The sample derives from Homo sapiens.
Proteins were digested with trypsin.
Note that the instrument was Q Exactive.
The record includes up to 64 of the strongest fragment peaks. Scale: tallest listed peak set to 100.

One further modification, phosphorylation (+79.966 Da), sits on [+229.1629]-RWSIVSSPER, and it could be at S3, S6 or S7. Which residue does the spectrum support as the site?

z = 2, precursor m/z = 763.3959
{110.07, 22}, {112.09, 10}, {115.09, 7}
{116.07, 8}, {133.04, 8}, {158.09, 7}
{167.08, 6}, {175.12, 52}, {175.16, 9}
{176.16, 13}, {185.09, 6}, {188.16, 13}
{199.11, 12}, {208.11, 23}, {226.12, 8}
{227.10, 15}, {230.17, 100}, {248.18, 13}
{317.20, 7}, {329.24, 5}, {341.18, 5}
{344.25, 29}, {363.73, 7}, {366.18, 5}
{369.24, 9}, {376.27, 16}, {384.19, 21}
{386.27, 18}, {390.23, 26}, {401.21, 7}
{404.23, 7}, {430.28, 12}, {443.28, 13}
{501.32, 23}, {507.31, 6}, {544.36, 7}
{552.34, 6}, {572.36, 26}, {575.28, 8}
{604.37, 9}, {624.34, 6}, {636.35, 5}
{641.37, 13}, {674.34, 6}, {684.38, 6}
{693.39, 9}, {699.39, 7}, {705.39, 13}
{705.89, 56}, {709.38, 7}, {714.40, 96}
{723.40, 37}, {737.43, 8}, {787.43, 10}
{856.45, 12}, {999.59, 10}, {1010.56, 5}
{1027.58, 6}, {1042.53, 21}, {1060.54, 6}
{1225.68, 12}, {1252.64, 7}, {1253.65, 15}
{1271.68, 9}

Answer: S3 ([+229.1629]-RWS[+79.9663]IVSSPER). Ion(s) y5 at 575.28, y6 at 674.34 and y7 at 787.43: match for S3, no match for S6. The assignment to S3 agrees with y5 at 575.28, y6 at 674.34 and y7 at 787.43, while the assignment to S7 does not.

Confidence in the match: very likely
Peaks accounted for: 112.09 is immonium R-NH3, 158.09 is y1-NH3, 175.12 is y1, 230.17 is whole tag, 384.19 is y3-NH3, 386.27 is b1, 401.21 is y3, 544.36 is a2, 575.28 is y5, 641.37 is b3-H3PO4, 674.34 is y6, 714.40 is precursor-H3PO4(2+), 787.43 is y7, 856.45 is y8-H3PO4, 1027.58 is b7-H3PO4, 1042.53 is y9-H3PO4